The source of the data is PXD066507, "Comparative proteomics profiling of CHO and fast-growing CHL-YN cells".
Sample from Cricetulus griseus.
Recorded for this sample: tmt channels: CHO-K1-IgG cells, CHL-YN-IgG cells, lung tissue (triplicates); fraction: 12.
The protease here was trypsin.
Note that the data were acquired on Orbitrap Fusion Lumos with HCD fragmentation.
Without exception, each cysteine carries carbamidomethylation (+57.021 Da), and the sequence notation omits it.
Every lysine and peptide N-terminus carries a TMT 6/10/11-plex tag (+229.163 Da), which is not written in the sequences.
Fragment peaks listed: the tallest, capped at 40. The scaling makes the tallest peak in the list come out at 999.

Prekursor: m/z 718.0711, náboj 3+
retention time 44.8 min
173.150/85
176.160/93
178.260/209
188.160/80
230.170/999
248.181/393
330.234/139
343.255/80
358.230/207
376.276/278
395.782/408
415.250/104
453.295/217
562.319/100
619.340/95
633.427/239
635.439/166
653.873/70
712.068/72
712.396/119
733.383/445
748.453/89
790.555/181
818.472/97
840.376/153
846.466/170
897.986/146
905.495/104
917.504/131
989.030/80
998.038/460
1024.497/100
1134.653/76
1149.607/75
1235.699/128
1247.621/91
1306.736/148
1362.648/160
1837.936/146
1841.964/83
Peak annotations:
whole tag	230.170
b5	733.383
y3(2+)	395.782
y1	376.276
y4(2+)	453.295
b1	358.230
y3	790.555
b6	846.466
b11	1362.648
y8	1306.736
y13(2+)	897.986
a1	330.234
b7	917.504
y7	1235.699
precursor-17(3+)	712.396
b2	415.250
b3	562.319
a6	818.472
b4	619.340
b10	1247.621
y6	1134.653
precursor-18(3+)	712.068
y8(2+)	653.873
Sequences that fit:
1) QGFGNIATNDDGKK | 0.99
Modifications: only the fixed ones
Chemical formula: C85[13C]12H157N22[15N]3O29
Mass error: +1.0 ppm
Intensity explained: 63%
Backbone bonds with an ion: 11 of 13